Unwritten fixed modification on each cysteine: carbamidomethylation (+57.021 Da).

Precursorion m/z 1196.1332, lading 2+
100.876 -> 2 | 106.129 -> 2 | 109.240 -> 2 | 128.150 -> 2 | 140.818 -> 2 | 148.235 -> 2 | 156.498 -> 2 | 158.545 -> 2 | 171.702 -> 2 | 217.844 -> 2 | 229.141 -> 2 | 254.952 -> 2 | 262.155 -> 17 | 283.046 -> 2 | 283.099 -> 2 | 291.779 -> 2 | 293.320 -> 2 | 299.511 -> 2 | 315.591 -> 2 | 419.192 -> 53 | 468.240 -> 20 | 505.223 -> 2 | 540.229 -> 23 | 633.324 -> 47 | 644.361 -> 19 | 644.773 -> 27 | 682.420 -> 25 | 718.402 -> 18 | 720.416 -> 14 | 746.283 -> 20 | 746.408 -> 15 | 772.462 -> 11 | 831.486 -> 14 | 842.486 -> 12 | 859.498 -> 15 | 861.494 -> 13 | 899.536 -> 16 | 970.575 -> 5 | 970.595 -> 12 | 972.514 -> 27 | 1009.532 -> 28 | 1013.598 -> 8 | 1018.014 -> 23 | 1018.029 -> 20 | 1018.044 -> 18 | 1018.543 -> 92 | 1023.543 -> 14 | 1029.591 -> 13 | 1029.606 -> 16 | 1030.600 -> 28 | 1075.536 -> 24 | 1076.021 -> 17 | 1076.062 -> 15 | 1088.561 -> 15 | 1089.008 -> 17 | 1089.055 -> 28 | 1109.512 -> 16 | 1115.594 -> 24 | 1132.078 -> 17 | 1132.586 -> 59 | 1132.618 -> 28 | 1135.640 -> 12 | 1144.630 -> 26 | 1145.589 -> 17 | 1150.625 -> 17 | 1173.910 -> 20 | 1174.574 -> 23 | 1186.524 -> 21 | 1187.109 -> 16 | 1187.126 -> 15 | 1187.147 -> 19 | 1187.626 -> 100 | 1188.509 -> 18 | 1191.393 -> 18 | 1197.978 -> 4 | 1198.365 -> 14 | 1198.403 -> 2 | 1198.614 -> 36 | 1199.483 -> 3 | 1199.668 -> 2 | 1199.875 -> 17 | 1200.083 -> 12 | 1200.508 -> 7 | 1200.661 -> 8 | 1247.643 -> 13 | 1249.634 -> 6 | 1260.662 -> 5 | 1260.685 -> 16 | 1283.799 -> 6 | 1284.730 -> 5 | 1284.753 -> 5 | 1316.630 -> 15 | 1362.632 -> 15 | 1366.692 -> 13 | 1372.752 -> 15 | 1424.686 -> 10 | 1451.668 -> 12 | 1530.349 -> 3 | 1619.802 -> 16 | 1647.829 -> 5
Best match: LKDFELLCLDDTRKPVTEAK
Assignment confidence: high, 99%
Modifications: only the fixed ones | Mass error: +0.1 ppm | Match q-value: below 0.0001 | From protein: Lactotransferrin (Ltf, P08071) | Position in protein: 584-603 | Organism: Mus musculus | Precursor neutral mass: 2390.252 Da
Annotation: 1187.626 is p-NH3++ | 633.324 is b(5) | 1009.532 is y(17)-NH3++ | 1132.618 is b(9) | 972.514 is b(16)++ | 1144.630 is y(10) | 1115.594 is b(9)-NH3 | 1075.536 is y(18)++ | 1018.029 is y(17)++ | 644.361 is y(6) | 1029.606 is y(9) | 1619.802 is b(13) | 1372.752 is y(12) | 1187.126 is p-H2O++ | 746.408 is b(6) | 859.498 is b(7) | 1247.643 is b(10) | 772.462 is y(7)

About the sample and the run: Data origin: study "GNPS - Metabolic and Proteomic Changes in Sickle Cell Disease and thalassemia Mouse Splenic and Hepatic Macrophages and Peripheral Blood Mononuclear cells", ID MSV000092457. The material is from Mus musculus. Sample conditions: material: spleen macrophages; health: beta-thalassemia; genotype: Hbbth3/+ (heterozygous beta1/beta2 globin deletion). Cleavage enzyme: trypsin. Which instrument? timsTOF Pro 2.